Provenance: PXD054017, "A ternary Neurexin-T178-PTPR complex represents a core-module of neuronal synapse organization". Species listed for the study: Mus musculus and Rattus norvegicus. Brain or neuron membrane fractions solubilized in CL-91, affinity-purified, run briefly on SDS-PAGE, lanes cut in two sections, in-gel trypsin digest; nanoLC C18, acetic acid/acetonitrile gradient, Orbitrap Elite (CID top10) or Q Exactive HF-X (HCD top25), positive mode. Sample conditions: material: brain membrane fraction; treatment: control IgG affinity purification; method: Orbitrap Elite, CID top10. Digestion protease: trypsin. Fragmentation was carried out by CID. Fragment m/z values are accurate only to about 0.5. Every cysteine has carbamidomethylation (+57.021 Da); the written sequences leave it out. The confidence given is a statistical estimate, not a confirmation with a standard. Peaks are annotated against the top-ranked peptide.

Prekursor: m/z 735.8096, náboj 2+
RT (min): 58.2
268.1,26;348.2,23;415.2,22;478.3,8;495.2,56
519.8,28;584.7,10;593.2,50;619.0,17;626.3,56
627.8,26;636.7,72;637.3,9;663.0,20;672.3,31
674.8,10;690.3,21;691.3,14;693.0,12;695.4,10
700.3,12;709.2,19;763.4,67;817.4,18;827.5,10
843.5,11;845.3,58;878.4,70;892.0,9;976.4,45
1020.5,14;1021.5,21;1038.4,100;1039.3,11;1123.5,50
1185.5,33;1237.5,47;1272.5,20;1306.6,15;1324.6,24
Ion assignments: 348.2: y3 +NSK, 495.2: y4 +F, 626.3: y5 +M, 763.4: y6 +H, 878.4: y7 +D, 1038.4: y8 +C, 519.8: y8++, 1185.5: y9 +F, 1272.5: y10 +S, 636.7: y10++, 672.3: y11++ +A, 593.2: b5, 845.3: b7 +DH, 976.4: b8 +M, 1123.5: b9 +F, 1237.5: b10 +N, 1324.6: b11 +S, 663.0: b11++, 478.3: y4-NH3, 1020.5: y8-H2O, 1021.5: y8-NH3, 627.8: y10-H2O++, 268.1: b3-H2O, 415.2: b4-H2O, 690.3: b6-H2O, 1306.6: b11-H2O, 1039.3: y8 isotope
Possible sequences:
* [Formyl]-VASFCDHMFNSK: 90%
PTMs: formylation on the N-terminus
Formula: C63H91N17O20S2
Calculated monoisotopic mass: 1469.6068 Da
Mass error: -1.4 ppm
Intensity explained: 86%
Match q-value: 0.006
Neutral mass: 1469.605 Da